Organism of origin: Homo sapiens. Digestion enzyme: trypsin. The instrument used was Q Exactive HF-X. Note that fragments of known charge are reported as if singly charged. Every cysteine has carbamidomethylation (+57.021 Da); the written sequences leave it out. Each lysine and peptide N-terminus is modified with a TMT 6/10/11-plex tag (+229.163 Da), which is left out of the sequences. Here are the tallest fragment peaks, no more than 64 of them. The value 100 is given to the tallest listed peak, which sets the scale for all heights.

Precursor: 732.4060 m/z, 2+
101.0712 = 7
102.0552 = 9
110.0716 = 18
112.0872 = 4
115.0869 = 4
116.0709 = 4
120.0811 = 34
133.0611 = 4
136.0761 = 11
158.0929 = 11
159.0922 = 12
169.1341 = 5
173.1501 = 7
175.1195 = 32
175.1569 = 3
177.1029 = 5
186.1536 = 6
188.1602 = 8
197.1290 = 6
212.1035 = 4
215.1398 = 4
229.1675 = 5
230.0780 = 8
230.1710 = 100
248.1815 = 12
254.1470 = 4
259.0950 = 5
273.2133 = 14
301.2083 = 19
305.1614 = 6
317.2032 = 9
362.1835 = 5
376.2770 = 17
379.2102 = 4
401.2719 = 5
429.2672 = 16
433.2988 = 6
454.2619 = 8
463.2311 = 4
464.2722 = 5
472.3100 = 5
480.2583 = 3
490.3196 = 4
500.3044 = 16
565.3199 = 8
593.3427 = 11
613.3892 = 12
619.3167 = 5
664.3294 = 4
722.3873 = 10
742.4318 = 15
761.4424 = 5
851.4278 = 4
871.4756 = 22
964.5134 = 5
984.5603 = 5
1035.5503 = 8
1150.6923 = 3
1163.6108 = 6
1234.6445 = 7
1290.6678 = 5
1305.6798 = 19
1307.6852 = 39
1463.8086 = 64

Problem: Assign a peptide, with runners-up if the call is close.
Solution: AQALEELTGFR
Match probability: 99%

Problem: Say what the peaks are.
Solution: [(101.07, "imm(Q)"), (102.06, "imm(E)"), (112.09, "imm(R-NH3)"), (120.08, "imm(F)"), (158.09, "y1-NH3"), (175.12, "y1"), (230.17, "intact tag"), (273.21, "a1"), (301.21, "b1"), (305.16, "y2-NH3"), (362.18, "y3-NH3"), (379.21, "y3"), (401.27, "a2"), (429.27, "b2"), (463.23, "y4-NH3"), (472.31, "a3"), (480.26, "y4"), (500.30, "b3"), (593.34, "y5"), (613.39, "b4"), (722.39, "y6"), (742.43, "b5"), (851.43, "y7"), (871.48, "b6"), (964.51, "y8"), (984.56, "b7"), (1035.55, "y9"), (1163.61, "y10"), (1463.81, "precursor")]

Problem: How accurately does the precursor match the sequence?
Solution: The error is -0.6 ppm relative to the theoretical m/z of 732.4064.

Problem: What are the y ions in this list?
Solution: y1, y3, y4, y5, y6, y7, y8, y9 and y10.

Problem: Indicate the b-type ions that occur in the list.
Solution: b1, b2, b3, b4, b5, b6 and b7.